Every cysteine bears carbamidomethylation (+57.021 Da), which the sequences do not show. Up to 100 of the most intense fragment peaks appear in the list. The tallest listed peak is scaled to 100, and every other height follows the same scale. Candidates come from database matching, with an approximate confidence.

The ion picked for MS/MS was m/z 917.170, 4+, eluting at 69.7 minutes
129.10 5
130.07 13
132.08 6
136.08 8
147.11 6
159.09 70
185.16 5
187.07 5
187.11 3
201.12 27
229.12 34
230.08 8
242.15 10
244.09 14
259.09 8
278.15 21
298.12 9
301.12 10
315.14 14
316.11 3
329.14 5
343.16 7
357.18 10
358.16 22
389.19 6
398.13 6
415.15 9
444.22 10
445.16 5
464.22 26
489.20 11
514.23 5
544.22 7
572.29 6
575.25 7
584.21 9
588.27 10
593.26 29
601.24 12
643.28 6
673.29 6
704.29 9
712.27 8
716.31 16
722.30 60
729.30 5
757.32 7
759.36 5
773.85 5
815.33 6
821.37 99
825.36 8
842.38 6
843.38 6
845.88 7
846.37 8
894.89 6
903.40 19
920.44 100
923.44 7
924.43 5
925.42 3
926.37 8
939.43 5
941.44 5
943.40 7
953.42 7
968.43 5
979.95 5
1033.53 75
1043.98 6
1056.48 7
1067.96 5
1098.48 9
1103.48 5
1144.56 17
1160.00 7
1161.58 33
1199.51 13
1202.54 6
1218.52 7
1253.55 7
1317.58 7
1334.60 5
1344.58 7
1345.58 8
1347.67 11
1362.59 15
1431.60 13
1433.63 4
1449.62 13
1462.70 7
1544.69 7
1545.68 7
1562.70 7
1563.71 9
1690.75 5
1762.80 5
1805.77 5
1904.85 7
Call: VEEMVQNHMTYSLQDVGGDANWQLVVEEGEMK [confident, 99%]
Elemental formula: C156H241N41O55S3
Monoisotopic mass: 3664.6484 Da
Intensity explained: 78%
Bonds covered: 22 of 31
Source protein: Ceramide transfer protein (CERT1, Q9Y5P4)
Position in protein: 397-428
Taxon: Homo sapiens
Measured neutral mass: 3664.651 Da
Residues whose order the peaks leave open: V1-E2, Q6-M9, G17-N21, G29-E30
Fragment ions: 147.11 y1 +K, 278.15 y2 +M, 464.22 y4 +GE, 593.26 y5 +E, 722.30 y6 +E, 821.37 y7 +V, 920.44 y8 +V, 1033.53 y9 +L, 1161.58 y10 +Q, 1347.67 y11 +W, 229.12 b2 +VE, 358.16 b3 +E, 489.20 b4 +M, 588.27 b5 +V, 1098.48 b9, 1199.51 b10 +T, 1362.59 b11 +Y, 1449.62 b12 +S, 1562.70 b13 +L, 1690.75 b14 +Q, 845.88 b14++, 1805.77 b15 +D, 903.40 b15++, 1904.85 b16 +V, 1160.00 b21++, 129.10 y1-H2O, 389.19 y3-H2O, 575.25 y5-H2O, 704.29 y6-H2O, 1144.56 y10-NH3, 572.29 y10-H2O++, 979.95 y18-NH3++, 1043.98 y19-NH3++, 1344.58 b11-H2O, 673.29 b11-NH3++, 1431.60 b12-H2O, 716.31 b12-H2O++, 1544.69 b13-H2O, 1545.68 b13-NH3, 894.89 b15-NH3++, 201.12 a2, 187.07 internal DA, 230.08 internal GGD, 242.15 internal LQ, 244.09 internal QD, 259.09 internal EE, 301.12 internal DAN, 315.14 internal WQ, 316.11 internal EEG, 329.14 internal DVGG, 343.16 internal QDV, 357.18 internal LQD, 445.16 internal EEGE, 136.08 immonium Y, 159.09 immonium W, 1345.58 b11-H2O iso1, 1563.71 b13 iso1

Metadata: The sample under study is from Homo sapiens. Frag. method: HCD.